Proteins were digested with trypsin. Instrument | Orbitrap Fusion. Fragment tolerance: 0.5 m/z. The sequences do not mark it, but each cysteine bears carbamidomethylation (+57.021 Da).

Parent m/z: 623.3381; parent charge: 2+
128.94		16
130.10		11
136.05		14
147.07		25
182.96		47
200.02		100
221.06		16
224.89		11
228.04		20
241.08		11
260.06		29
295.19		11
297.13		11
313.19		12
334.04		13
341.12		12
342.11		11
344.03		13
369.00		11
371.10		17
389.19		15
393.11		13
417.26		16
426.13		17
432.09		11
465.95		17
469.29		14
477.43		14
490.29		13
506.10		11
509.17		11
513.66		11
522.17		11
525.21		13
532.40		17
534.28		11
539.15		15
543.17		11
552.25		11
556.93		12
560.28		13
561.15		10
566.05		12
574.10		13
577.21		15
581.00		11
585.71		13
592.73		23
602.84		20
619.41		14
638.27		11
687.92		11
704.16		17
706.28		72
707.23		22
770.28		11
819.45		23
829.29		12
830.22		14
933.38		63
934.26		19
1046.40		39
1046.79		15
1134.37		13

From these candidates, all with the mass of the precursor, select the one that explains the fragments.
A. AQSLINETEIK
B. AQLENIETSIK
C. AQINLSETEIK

(C)
The b and y ions that match come to 8 for A, 7 for B and 11 for C.

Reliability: 99%
Explained peaks: {"147.07": "y1", "182.96": "b2-17", "200.02": "b2", "260.06": "y2", "295.19": "b3-18", "313.19": "b3", "389.19": "y3", "490.29": "y4", "522.17": "b5-18", "619.41": "y5", "706.28": "y6", "707.23": "y6 isotope", "819.45": "y7", "933.38": "y8", "934.26": "y8 isotope", "1046.40": "y9"}